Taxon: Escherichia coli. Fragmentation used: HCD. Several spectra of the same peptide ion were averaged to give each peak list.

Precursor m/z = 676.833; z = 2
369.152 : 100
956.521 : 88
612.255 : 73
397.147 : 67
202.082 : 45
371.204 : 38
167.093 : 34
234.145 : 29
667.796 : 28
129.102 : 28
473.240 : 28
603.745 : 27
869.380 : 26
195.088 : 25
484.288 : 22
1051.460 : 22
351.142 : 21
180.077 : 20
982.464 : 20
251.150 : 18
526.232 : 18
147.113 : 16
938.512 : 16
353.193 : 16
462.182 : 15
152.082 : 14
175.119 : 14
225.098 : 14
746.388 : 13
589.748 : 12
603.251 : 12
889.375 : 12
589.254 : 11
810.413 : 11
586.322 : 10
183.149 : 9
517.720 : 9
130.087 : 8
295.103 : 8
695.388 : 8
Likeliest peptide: SDGHPIFDIHSK
Estimated probability: 0.99
Other contenders: none
PTMs: none | Calculated monoisotopic mass: 1351.6521 Da | Intensity explained: 52%
Interpreted peaks:
y1 147.113
y2 234.145
y3 371.204
y4 484.288
y6 746.388
y8 956.521
b4 397.147
b8 869.380
b9 982.464
y1-H2O 129.102
y1-NH3 130.087
y3-H2O 353.193
y8-H2O 938.512
a4 369.152
internal PIFD 473.240
internal PIFDI 586.322